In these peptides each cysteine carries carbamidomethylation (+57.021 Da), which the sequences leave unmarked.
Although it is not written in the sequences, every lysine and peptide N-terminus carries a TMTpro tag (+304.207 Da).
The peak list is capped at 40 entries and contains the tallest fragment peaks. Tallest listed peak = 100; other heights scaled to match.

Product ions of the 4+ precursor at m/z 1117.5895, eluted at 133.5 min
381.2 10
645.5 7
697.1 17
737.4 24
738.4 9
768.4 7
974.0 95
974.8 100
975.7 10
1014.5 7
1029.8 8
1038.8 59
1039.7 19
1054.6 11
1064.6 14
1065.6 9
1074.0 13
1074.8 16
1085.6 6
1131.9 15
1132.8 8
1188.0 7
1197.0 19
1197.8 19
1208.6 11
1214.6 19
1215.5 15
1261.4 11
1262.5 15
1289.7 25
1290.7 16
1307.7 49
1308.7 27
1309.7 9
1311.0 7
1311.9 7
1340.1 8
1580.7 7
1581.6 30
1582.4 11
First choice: TEVEETAGSVPAEELVEMDAEPQEAEPAKELVK (fairly confident, 90%)
Modified residues: only the fixed ones; Formula: C175[13C]21H319N39[15N]6O69S; Monoisotopic mass: 4466.3084 Da; Precursor error: +4.6 ppm; Explained intensity: 46%; Cleavages seen: 8 of 32; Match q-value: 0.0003; Protein: A-kinase anchor protein 12 (AKAP12, Q02952); Residues: 433-465; Measured neutral mass: 4466.329 Da
Annotated peaks: 697.1 y7++, 1074.0 y14++, 1131.9 y15++, 1311.0 y18++, 1580.7 y23++, 1054.6 y23+++, 1064.6 b7, 1208.6 b9, 1307.7 b10, 1261.4 b21++, 645.5 y3-H2O, 1289.7 b10-H2O, 974.0 b16++ or y12++, 1197.0 b20++ or y16++, 1065.6 b7 13C, 1290.7 b10-H2O 13C, 1308.7 b10 13C

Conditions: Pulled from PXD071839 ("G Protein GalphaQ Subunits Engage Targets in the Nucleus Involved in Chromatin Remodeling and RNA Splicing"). The sample analysed here came from Homo sapiens. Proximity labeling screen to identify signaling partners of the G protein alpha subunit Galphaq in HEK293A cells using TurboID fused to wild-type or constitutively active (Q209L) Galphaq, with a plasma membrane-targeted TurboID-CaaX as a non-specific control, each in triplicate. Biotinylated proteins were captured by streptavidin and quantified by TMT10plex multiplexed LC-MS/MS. Recorded for this sample: strain: HEK293A; material: cells; extract: streptavidin pulldown of biotinylated proteins; multiplexed conditions: Galphaq(Q209L)-TurboID, Galphaq(wild type)-TurboID, TurboID-CaaX control. Enzymatic digestion was performed using trypsin. Mass spectrometer Orbitrap Fusion, fragmentation CID. Expect fragment mass errors of up to 0.5 m/z.